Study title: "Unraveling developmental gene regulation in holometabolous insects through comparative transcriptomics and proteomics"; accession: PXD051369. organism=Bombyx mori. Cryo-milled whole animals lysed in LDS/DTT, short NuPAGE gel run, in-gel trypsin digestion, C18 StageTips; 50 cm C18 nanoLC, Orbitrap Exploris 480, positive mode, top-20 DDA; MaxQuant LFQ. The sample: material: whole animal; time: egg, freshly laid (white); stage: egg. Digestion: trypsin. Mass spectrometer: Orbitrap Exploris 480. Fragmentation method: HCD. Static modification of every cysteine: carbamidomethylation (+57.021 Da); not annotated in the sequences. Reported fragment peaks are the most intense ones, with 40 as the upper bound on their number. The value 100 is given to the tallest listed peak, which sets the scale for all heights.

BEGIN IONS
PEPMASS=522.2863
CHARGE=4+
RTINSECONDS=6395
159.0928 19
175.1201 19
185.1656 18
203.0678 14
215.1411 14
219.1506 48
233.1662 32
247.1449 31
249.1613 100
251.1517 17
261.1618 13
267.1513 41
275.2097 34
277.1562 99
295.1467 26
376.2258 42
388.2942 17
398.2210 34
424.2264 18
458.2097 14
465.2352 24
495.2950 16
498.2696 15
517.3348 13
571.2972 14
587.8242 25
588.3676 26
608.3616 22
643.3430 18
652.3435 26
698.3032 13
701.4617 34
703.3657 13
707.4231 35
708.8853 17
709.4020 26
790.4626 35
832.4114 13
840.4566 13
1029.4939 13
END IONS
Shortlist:
1. YLVFFLEDDDKLAEIKK [0.99]
Modifications: none
Elemental formula: C99H152N20O29
Calculated mass: 2085.1034 Da
Explained intensity: 60%
Bonds covered: 10 of 16
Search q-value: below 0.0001
Protein: Tryptophan--tRNA ligase, cytoplasmic (A0A8R1WEP8)
Location: 334-350
Species: Bombyx mori
Fragment annotation:
a(2): 249.1613
b(2): 277.1562
int(VF-CO): 219.1506
b(3): 376.2258
int(FF-CO): 267.1513
y(6): 701.4617
y(2): 275.2097
int(FL-CO): 233.1662
int(VF): 247.1449
y(5): 588.3676
int(FF): 295.1467
y(11)²⁺: 652.3435
y(10)²⁺: 587.8242
y(11)-H2O²⁺: 643.3430
y(3): 388.2942
y(12)²⁺: 708.8853
y(4): 517.3348
int(FL): 261.1618